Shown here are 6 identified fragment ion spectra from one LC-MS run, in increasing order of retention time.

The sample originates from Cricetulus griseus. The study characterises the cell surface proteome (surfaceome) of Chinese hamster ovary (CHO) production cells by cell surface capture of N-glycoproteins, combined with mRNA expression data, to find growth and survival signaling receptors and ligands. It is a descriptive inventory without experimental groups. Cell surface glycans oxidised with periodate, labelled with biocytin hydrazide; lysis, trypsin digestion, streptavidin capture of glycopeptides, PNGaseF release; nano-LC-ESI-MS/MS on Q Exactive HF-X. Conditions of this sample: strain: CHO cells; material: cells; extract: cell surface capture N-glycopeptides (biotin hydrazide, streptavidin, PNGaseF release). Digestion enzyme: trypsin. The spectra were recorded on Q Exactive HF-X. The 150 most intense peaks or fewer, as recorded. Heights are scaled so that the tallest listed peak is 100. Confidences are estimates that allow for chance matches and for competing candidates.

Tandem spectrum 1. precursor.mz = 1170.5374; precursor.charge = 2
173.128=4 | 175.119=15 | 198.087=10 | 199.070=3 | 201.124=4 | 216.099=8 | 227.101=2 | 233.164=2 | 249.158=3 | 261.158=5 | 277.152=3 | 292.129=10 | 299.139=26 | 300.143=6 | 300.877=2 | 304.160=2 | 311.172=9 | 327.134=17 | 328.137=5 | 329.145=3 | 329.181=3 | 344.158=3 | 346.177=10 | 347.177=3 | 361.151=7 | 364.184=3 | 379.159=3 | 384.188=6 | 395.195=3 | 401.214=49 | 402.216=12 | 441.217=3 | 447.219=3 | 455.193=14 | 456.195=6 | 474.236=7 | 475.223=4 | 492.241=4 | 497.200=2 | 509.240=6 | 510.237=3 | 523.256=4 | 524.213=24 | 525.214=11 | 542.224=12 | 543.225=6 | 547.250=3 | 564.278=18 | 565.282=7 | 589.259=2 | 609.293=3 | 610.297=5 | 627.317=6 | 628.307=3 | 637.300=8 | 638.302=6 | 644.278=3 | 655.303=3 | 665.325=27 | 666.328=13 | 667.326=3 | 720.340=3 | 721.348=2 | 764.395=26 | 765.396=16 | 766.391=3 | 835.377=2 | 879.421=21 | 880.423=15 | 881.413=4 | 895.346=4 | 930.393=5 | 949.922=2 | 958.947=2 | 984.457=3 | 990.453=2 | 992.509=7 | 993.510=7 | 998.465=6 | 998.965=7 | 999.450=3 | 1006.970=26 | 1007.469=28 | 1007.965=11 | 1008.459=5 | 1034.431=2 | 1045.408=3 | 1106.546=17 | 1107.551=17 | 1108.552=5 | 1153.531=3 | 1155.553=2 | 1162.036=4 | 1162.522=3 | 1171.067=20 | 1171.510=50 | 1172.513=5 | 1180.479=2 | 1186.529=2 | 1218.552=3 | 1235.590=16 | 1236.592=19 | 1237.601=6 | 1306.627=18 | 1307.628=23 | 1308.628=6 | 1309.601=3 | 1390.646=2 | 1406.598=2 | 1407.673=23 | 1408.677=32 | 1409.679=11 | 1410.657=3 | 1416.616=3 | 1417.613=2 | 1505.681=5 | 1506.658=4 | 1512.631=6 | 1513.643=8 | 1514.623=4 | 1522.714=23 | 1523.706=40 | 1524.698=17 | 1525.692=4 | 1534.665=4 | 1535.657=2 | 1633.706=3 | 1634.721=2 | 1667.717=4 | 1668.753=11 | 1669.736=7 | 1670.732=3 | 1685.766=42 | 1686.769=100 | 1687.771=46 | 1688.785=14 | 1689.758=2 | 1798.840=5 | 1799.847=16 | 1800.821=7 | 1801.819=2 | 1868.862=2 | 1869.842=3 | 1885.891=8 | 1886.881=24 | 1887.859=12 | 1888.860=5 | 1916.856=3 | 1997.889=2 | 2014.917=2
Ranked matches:
1. YYQSIYDTAENIN[Deamidated]VTYPER 0.99
Molecular formula: C105H150N24O37; Explained intensity: 60%; Order not shown by the fragments: none
Matched peaks: 401.21 y3 | 1685.77 y14 | 1523.71 y13 M+1 | 1408.68 y12 M+1 | 665.33 y5 | 299.14 a2 | 764.40 y6 | 524.21 b4-H2O | 1407.67 y12 | 1307.63 y11 M+1 | 1522.71 y13 | 879.42 y7 | 1236.59 y10 M+1 | 564.28 y4 | 1306.63 y11 | 1107.55 y9 M+1 | 1524.70 y13 M+2 | 1106.55 y9 | 327.13 b2 | 1235.59 y10 | 765.40 y6 M+1 | 175.12 y1 | 880.42 y7 M+1 | 455.19 b3 | 666.33 y5 M+1 | 402.22 y3 M+1 | 542.22 b4 | 1409.68 y12 M+2 | 525.21 b4-H2O M+1 | 1668.75 y14-NH3 | 292.13 YQ internal | 346.18 SIY-H2O internal | 198.09 QS-H2O internal | 311.17 QSI-H2O internal | 216.10 QS internal | 1885.89 y16 | 637.30 b5-H2O | 992.51 y8 | 565.28 y4 M+1 | 361.15 YQS-H2O internal | 993.51 y8 M+1 | 998.97 y17-H2O++ M+1 | 543.23 b4 M+1 | 998.47 y17-H2O++ | 384.19 y3-NH3 | 1308.63 y11 M+2 | 627.32 a5 | 638.30 b5-H2O M+1 | 456.20 b3 M+1 | 300.14 a2 M+1 | 1237.60 y10 M+2 | 1798.84 y15 | 1108.55 y9 M+2 | 328.14 b2 M+1 | 1505.68 y13-NH3 | 201.12 SI internal | 1525.69 y13 M+3 | 492.24 YQSI internal | 173.13 SI-CO internal | 329.18 QSI internal | 277.15 IY internal | 364.18 SIY internal | 379.16 YQS internal | 547.25 y4-NH3 | 1218.55 y10-NH3 | 609.29 y10-H2O++ | 667.33 y5 M+2 | 249.16 IY-CO internal | 655.30 b5 | 347.18 SIY-H2O internal M+1 | 304.16 y2 | 1868.86 y16-NH3 | 227.10 PE internal | 1390.65 y12-NH3

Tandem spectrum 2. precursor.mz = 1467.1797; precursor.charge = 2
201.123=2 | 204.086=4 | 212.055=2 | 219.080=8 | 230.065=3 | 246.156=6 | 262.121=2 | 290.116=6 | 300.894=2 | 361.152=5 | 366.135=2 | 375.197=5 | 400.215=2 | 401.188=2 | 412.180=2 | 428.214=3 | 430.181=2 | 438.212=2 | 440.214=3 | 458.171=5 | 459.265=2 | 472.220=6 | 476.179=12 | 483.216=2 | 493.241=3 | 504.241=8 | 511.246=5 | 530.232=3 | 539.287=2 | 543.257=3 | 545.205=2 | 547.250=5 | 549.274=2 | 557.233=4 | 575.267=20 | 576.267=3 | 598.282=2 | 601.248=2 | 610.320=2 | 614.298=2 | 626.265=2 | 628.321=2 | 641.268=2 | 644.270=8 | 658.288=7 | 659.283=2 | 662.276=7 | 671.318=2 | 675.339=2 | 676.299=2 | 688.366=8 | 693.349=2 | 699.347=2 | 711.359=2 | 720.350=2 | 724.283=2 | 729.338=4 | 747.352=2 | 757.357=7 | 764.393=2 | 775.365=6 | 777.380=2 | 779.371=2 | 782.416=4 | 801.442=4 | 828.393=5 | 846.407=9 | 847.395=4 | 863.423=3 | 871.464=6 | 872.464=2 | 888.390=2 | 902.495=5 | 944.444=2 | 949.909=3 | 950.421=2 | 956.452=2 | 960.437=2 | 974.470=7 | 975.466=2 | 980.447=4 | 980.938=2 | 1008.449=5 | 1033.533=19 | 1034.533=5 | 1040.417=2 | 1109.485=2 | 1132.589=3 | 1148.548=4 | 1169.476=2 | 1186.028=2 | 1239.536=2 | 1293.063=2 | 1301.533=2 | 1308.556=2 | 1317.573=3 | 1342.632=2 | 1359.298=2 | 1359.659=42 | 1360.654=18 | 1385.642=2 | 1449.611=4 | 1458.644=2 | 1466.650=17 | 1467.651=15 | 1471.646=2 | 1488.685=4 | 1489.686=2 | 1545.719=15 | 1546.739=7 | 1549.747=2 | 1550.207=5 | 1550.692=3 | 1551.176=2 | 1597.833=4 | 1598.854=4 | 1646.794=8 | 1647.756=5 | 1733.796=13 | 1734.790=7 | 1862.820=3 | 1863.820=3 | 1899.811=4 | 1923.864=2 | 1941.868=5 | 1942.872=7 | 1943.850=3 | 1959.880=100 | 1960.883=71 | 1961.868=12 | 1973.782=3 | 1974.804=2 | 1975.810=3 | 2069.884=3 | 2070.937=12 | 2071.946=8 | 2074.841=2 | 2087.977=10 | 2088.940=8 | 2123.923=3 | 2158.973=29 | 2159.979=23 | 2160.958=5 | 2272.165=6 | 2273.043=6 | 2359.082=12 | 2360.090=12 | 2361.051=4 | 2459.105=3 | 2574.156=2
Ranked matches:
1. M[Oxidation]AAAN[Deamidated]VSIAQPESTGEPNN[Deamidated]MTLLAEEAR 0.95
Molecular formula: C120H197N33O48S2; Explained intensity: 67%; Order not shown by the fragments: M1-A2, V6-S7, P17-N18, A27-R28
Matched peaks: 1959.88 y18 | 1960.88 y18 M+1 | 1359.66 y12 | 2158.97 y20 | 2159.98 y20 M+1 | 575.27 y5 | 1033.53 y9 | 1360.65 y12 M+1 | 1545.72 y14 | 1733.80 y16 | 2359.08 b23 | 2070.94 y19-NH3 | 2360.09 b23 M+1 | 476.18 b5 | 2087.98 y19 | 846.41 b9 | 2071.95 y19-NH3 M+1 | 644.27 b7-H2O | 688.37 y6 | 504.24 y4 | 219.08 b2 | 1646.79 y15 | 757.36 b8-H2O | 974.47 b10 | 1942.87 y18-NH3 | 662.28 b7 | 1734.79 y16 M+1 | 290.12 b3 | 246.16 y2 | 775.37 b8 | 828.39 b9-H2O | 361.15 b4 | 511.25 b6-CH4SO | 1034.53 y9 M+1 | 458.17 b5-H2O | 375.20 y3 | 1941.87 y18-H2O | 902.50 y8 | 801.44 y7 | 980.45 y18++ | 1148.55 y10 | 1488.69 y13 | 557.23 b6-H2O | 1863.82 y17 M+1 | 1862.82 y17 | 576.27 y5 M+1 | 1458.64 precursor-NH3++ | 262.12 a3 | 412.18 b5-CH4SO | 1471.65 y13-NH3 | 956.45 b10-H2O | 975.47 b10 M+1 | 1489.69 y13 M+1 | 1342.63 y12-NH3 | 201.12 SI internal | 459.27 MTLL internal | 601.25 PESTGE internal | 400.22 SIAQ internal | 598.28 b7-CH4SO

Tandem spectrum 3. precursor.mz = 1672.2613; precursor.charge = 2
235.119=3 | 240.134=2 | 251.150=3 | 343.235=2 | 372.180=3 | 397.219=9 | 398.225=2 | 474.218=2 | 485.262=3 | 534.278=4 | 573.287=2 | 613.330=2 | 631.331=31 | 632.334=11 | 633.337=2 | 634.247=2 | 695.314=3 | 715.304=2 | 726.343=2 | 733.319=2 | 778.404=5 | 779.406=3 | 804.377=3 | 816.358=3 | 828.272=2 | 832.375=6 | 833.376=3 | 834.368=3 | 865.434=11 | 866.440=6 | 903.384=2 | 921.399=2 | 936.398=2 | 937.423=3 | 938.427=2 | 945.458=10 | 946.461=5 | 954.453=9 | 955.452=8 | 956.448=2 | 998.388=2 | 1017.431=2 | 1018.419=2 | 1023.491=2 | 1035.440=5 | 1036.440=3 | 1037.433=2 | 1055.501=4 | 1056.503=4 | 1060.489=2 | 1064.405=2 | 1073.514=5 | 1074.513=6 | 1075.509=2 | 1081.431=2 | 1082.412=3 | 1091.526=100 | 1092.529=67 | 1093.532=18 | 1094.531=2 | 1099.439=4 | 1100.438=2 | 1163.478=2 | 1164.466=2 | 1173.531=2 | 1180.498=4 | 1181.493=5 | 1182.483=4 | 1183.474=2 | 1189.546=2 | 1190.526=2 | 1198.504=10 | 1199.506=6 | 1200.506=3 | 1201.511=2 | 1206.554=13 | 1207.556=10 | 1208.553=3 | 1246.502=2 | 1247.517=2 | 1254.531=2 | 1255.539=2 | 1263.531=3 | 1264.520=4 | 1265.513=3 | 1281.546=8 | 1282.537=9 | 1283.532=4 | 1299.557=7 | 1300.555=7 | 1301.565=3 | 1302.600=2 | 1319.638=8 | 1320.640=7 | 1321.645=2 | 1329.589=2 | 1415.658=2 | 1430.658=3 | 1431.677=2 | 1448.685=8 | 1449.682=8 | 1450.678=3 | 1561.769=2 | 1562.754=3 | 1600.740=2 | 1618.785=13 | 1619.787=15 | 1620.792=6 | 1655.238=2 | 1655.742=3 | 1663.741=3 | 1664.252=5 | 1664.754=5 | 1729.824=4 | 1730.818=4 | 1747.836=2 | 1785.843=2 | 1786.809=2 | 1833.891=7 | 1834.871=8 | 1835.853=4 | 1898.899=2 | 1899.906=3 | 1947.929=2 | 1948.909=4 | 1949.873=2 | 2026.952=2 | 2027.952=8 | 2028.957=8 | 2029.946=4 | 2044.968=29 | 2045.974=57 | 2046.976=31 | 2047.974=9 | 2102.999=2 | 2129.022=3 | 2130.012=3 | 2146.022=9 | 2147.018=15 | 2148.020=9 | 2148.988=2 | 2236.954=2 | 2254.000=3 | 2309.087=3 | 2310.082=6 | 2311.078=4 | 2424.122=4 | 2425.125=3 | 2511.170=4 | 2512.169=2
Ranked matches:
1. VTGLSNC[+58.0055]TSNYTPNSQGLELDPESFPHHLQ 0.90
Matched peaks: 1091.53 y9 | 1092.53 y9 M+1 | 2045.97 y18 M+1 | 631.33 y5 | 2046.98 y18 M+2 | 2044.97 y18 | 1093.53 y9 M+2 | 2147.02 y19 M+1 | 1619.79 y14 M+1 | 1206.55 y10 | 1618.79 y14 | 632.33 y5 M+1 | 865.43 y7 | 1198.50 b11 | 1207.56 y10 M+1 | 1282.54 b12-NH3 | 2047.97 y18 M+3 | 2146.02 y19 | 397.22 y3 | 2148.02 y19 M+2 | 2027.95 y18-NH3 | 1449.68 y12 M+1 | 1448.69 y12 | 2028.96 y18-NH3 M+1 | 1319.64 y11 | 1281.55 b12-H2O | 1299.56 b12 | 1833.89 y16 | 1300.56 b12 M+1 | 1320.64 y11 M+1 | 1199.51 b11 M+1 | 2310.08 y20 M+1 | 1620.79 y14 M+2 | 866.44 y7 M+1 | 778.40 y6 | 1181.49 b11-H2O M+1 | 1664.75 precursor-NH3++ M+2 | 1073.51 y19++ | 1664.25 precursor-NH3++ M+1 | 1035.44 b10 | 2029.95 y18-NH3 M+2 | 1283.53 b12-NH3 M+1 | 1730.82 y15-NH3 M+1 | 534.28 y4 | 1180.50 b11-H2O | 2311.08 y20 M+2 | 1729.82 y15-NH3 | 485.26 PHHL internal | 372.18 PHH internal | 251.15 HL internal | 1200.51 b11 M+2 | 1450.68 y12 M+2 | 1301.57 b12 M+2 | 834.37 b8 | 1663.74 precursor-NH3++ | 1036.44 b10 M+1 | 816.36 b8-H2O | 2309.09 y20 | 1208.55 y10 M+2 | 1430.66 y12-H2O | 235.12 PH internal | 695.31 PESFPH internal | 779.41 y6 M+1 | 1018.42 b10-NH3 | 903.38 b9-H2O | 1094.53 y9 M+3 | 1017.43 b10-H2O | 1321.65 y11 M+2 | 2026.95 y18-H2O | 1561.77 y13 | 1947.93 y17 | 733.32 b7 | 1302.60 y11-NH3 | 1201.51 b11 M+3 | 240.13 b3-H2O | 398.23 y3 M+1 | 921.40 b9 | 633.34 y5 M+2 | 715.30 b7-H2O

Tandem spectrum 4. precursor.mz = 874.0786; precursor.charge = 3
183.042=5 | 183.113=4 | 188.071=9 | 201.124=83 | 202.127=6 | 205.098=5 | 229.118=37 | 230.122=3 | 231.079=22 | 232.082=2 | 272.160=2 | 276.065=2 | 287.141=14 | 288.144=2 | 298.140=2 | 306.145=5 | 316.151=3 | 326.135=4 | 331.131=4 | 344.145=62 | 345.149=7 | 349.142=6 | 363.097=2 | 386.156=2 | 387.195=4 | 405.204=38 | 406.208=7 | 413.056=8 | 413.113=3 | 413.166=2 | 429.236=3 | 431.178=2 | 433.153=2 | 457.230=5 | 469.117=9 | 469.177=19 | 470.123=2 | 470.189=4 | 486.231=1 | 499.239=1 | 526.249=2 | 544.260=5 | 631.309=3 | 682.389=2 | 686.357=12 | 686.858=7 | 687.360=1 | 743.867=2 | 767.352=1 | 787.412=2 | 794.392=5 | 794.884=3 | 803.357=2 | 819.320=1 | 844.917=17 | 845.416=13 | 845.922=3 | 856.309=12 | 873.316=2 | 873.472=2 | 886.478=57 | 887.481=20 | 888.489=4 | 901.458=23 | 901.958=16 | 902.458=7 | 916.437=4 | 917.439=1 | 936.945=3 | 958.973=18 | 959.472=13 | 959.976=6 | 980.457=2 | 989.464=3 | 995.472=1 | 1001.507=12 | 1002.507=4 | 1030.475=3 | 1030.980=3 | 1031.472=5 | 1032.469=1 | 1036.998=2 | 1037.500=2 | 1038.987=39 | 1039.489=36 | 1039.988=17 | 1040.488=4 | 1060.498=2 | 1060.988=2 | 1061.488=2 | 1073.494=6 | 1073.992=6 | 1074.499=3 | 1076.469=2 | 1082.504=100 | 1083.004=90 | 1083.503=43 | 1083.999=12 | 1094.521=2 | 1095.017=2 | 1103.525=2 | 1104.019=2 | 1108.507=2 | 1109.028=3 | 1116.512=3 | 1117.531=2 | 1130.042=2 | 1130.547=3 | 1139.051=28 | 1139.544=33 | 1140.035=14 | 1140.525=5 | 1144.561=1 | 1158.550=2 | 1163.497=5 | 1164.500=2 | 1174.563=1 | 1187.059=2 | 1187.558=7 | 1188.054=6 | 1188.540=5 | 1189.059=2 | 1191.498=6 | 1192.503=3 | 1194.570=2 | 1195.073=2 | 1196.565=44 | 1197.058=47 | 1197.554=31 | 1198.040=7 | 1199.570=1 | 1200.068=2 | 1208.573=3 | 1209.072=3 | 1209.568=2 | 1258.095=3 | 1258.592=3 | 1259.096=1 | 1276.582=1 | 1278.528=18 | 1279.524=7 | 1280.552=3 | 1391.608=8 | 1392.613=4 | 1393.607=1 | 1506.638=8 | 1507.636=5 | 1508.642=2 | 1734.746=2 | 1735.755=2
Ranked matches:
1. DLDLSC[+58.0055]NITTDRVDDVRPEVTW 0.90
Matched peaks: 1082.50 y18++ | 1083.00 y18++ M+1 | 201.12 a2 | 344.15 b3 | 886.48 y7 | 1197.06 y20++ M+1 | 1196.57 y20++ | 1083.50 y18++ M+2 | 1038.99 y17++ | 229.12 b2 | 1039.49 y17++ M+1 | 1139.54 y19++ M+1 | 1197.55 y20++ M+2 | 1139.05 y19++ | 901.46 y15++ | 887.48 y7 M+1 | 844.92 y14++ | 1039.99 y17++ M+2 | 901.96 y15++ M+1 | 845.42 y14++ M+1 | 1084.00 y18++ M+3 | 686.36 y11++ | 1001.51 y8 | 345.15 b3 M+1 | 686.86 y11++ M+1 | 1187.56 y20-H2O++ | 902.46 y15++ M+2 | 1073.99 y18-H2O++ M+1 | 1188.05 y20-H2O++ M+1 | 202.13 a2 M+1 | 1073.49 y18-H2O++ | 457.23 b4 | 794.39 y13++ | 205.10 y1 | 544.26 b5 | 306.15 y2 | 888.49 y7 M+2 | 1002.51 y8 M+1 | 1040.49 y17++ M+3 | 326.14 b3-H2O | 429.24 a4 | 316.15 a3 | 631.31 y5 | 1030.48 y17-NH3++ | 845.92 y14++ M+2 | 1209.07 b21++ M+1 | 1074.50 y18-H2O++ M+2 | 1030.98 y17-NH3++ M+1 | 1208.57 b21++ | 230.12 b2 M+1 | 1130.55 y19-H2O++ M+1 | 363.10 SC[+58.0055]N internal | 743.87 y12++ | 787.41 y6 | 1108.51 b19++ | 1734.75 b15 | 526.25 b5-H2O | 1200.07 b21-H2O++ M+1 | 1130.04 y19-H2O++ | 1735.76 b15 M+1 | 1209.57 b21++ M+2 | 276.07 C[+58.0055]N internal | 486.23 DRVD internal | 687.36 y11++ M+2 | 1199.57 b21-H2O++ | 819.32 b7

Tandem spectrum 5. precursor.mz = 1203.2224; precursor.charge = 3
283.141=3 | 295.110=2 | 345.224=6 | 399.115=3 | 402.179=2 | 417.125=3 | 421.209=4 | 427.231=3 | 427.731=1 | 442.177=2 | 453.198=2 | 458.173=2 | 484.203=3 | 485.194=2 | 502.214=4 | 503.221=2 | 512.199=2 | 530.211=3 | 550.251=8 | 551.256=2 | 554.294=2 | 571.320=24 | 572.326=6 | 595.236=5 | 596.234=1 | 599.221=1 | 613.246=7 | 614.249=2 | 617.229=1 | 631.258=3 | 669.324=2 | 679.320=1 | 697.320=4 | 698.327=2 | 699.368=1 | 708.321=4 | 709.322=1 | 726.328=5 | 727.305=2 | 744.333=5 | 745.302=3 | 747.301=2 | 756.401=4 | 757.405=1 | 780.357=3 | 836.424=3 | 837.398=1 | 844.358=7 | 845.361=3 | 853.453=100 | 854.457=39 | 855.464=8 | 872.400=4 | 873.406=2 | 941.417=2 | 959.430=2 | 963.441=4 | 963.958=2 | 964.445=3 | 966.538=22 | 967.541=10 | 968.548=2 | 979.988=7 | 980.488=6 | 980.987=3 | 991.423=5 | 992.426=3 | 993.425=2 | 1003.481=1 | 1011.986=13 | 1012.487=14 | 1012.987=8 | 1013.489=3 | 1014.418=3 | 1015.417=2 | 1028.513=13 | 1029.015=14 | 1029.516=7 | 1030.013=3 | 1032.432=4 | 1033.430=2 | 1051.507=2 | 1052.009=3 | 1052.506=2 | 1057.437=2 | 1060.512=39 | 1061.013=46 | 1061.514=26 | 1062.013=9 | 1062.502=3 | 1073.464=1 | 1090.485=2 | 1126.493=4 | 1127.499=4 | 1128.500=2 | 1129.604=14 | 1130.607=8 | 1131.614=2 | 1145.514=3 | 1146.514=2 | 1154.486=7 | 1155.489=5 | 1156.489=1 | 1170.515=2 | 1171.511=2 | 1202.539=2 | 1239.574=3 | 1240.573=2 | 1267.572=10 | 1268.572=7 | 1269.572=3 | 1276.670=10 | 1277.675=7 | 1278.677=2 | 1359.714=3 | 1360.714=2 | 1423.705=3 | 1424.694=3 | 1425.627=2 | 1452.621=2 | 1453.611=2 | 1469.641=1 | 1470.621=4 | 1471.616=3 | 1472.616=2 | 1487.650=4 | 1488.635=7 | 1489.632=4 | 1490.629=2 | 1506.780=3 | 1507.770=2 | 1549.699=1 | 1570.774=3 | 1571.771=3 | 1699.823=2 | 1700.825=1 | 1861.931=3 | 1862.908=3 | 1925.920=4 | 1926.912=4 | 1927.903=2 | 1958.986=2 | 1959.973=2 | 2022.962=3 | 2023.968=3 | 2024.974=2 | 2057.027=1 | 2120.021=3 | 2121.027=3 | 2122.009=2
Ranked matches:
1. EGDN[+0.9840]ITLQC[+58.0055]LGNGNPPPEEFM[+15.9949]FYLPGQPEGIR 0.90
Matched peaks: 853.45 y8 | 1061.01 y18++ M+1 | 1060.51 y18++ | 854.46 y8 M+1 | 1061.51 y18++ M+2 | 571.32 y5 | 966.54 y9 | 1129.60 y10 | 1012.49 y17++ M+1 | 1029.02 y18-CH4SO++ M+1 | 1028.51 y18-CH4SO++ | 1011.99 y17++ | 1276.67 y11 | 967.54 y9 M+1 | 1062.01 y18++ M+3 | 550.25 PPPEE internal | 1012.99 y17++ M+2 | 1130.61 y10 M+1 | 855.46 y8 M+2 | 1029.52 y18-CH4SO++ M+2 | 1488.64 b14 | 979.99 y17-CH4SO++ | 613.25 b6-H2O | 1277.68 y11 M+1 | 980.49 y17-CH4SO++ M+1 | 572.33 y5 M+1 | 345.22 y3 | 726.33 b7-H2O | 1489.63 b14 M+1 | 756.40 y7 | 421.21 PPPE internal | 872.40 b8 | 1470.62 b14-H2O | 1926.91 y16 M+1 | 697.32 PPPEEF internal | 1925.92 y16 | 502.21 a5 | 1423.71 y12 | 631.26 b6 | 1570.77 y13 | 399.12 b4-H2O | 1471.62 b14-H2O M+1 | 427.23 y8++ | 836.42 y8-NH3 | 417.13 b4 | 283.14 PGQ internal | 980.99 y17-CH4SO++ M+2 | 2023.97 y17 M+1 | 530.21 b5 | 2022.96 y17 | 1052.01 y18-H2O++ M+1 | 1506.78 y13-CH4SO | 1013.49 y17++ M+3 | 2121.03 y18 M+1 | 1359.71 y12-CH4SO | 1571.77 y13 M+1 | 1030.01 y18-CH4SO++ M+3 | 2120.02 y18 | 1051.51 y18-H2O++ | 512.20 b5-H2O | 503.22 a5 M+1 | 1052.51 y18-H2O++ M+2 | 453.20 PPEE internal | 968.55 y9 M+2 | 614.25 b6-H2O M+1 | 698.33 PPPEEF internal M+1 | 295.11 FM[+15.9949] internal | 1278.68 y11 M+2 | 873.41 b8 M+1 | 1927.90 y16 M+2 | 1360.71 y12-CH4SO M+1 | 747.30 PPEEFM[+15.9949] internal | 551.26 PPPEE internal M+1 | 1131.61 y10 M+2 | 554.29 y5-NH3 | 2024.97 y17 M+2 | 458.17 M[+15.9949]FY internal | 1699.82 y14 | 442.18 FM[+15.9949]F internal | 1490.63 b14 M+2 | 1472.62 b14-H2O M+2 | 1003.48 y17-NH3++ | 1700.83 y14 M+1 | 757.41 y7 M+1 | 427.73 y8++ M+1

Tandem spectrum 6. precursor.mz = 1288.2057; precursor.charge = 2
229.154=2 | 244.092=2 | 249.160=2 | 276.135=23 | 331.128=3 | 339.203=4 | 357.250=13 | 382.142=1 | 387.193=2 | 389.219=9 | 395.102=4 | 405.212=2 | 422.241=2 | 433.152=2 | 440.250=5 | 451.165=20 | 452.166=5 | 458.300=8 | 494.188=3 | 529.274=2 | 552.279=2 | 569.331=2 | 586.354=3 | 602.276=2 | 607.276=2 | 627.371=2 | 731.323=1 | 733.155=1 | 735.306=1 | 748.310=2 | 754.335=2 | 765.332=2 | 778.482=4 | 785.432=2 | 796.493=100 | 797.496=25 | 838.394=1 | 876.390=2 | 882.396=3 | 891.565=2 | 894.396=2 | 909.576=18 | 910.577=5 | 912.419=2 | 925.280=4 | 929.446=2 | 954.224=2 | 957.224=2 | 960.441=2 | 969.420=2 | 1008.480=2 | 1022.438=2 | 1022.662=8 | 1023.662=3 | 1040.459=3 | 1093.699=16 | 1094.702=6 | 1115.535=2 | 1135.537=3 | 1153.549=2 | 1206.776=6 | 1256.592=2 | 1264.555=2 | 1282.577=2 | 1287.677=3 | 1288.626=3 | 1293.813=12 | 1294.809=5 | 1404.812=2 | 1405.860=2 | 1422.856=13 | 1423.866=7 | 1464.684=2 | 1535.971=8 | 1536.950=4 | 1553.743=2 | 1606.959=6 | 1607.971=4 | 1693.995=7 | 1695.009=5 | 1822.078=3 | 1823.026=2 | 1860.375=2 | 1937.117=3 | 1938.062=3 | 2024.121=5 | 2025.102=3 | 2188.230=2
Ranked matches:
1. FQIYSN[Deamidated]QSALESLALIPLQTPLK 0.98
Molecular formula: C119H191N27O36; Explained intensity: 75%; Protein match: Phospholipid transfer protein (Pltp, G3H8V4); Location: 393-415; Order not shown by the fragments: F1-Q2, P17-L18, P21-K23
Matched peaks: 796.49 y7 | 797.50 y7 M+1 | 276.14 b2 | 909.58 y8 | 1093.70 y10 | 357.25 y3 | 1422.86 y13 | 1293.81 y12 | 389.22 b3 | 458.30 y4 | 1022.66 y9 | 1423.87 y13 M+1 | 1694.00 y16 | 1094.70 y10 M+1 | 1206.78 y11 | 1606.96 y15 | 440.25 PLQT internal | 2024.12 y19 | 1294.81 y12 M+1 | 910.58 y8 M+1 | 1695.01 y16 M+1 | 1607.97 y15 M+1 | 778.48 y7-H2O | 339.20 PLQ internal | 1937.12 y18 | 882.40 b7 | 1135.54 b10-H2O | 1023.66 y9 M+1 | 494.19 YSN[Deamidated]Q internal | 1040.46 b9 | 586.35 y5 | 1822.08 y17 | 552.28 b4 | 754.34 b6 | 244.09 N[Deamidated]Q internal | 969.42 b8 | 1022.44 b9-H2O | 1153.55 b10 | 405.21 QIY internal | 891.57 y8-H2O | 569.33 y5-NH3 | 1464.68 b13-H2O | 1553.74 b14 | 1282.58 b11